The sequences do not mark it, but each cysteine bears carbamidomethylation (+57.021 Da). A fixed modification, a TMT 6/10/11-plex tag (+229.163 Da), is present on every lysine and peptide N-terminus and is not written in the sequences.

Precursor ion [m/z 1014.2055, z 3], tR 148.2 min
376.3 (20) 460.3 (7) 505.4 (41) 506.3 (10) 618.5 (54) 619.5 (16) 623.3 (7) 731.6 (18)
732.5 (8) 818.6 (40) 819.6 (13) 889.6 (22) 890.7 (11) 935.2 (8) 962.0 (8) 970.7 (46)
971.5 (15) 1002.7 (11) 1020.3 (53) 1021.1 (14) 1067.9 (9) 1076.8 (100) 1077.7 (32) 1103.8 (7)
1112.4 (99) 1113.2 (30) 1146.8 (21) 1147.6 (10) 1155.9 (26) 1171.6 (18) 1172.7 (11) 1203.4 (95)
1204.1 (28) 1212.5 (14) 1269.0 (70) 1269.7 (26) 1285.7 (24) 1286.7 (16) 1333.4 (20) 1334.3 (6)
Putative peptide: MVYSTCSLNPIEDEAVIASLLEK [99%]
Modified residues: only the fixed ones; Elemental formula: C128[13C]8H224N28[15N]2O43S2; Calculated mass: 3039.5914 Da; Mass error: +1.1 ppm; Explained intensity: 83%; Organism: Homo sapiens; Observed mass: 3039.595 Da; Order not fixed by the main ion series: M1-V2, S4-L8, P10-E14
Interpreted peaks: 376.3 -> y1, 460.3 -> b2, 505.4 -> y2, 506.3 -> y2 isotope, 618.5 -> y3, 619.5 -> y3 isotope, 623.3 -> b3, 731.6 -> y4, 732.5 -> y4 isotope, 818.6 -> y5, 819.6 -> y5 isotope, 889.6 -> y6, 890.7 -> y6 isotope, 935.2 -> b14 2+, 970.7 -> b15 2+, 1002.7 -> y7, 1020.3 -> b16 2+, 1076.8 -> b17 2+, 1112.4 -> b18 2+, 1146.8 -> b19-H2O 2+, 1155.9 -> b19 2+, 1171.6 -> b8, 1172.7 -> b8 isotope, 1203.4 -> b20-H2O 2+, 1212.5 -> b20 2+, 1269.0 -> b21 2+, 1285.7 -> b9, 1286.7 -> b9 isotope, 1333.4 -> b22 2+

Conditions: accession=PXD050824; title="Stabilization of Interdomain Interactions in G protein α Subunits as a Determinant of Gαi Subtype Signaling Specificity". Sample: Homo sapiens. Enzyme used for proteolysis: trypsin. Acquisition: CID on Orbitrap Fusion. Fragment m/z values are accurate only to about 0.5.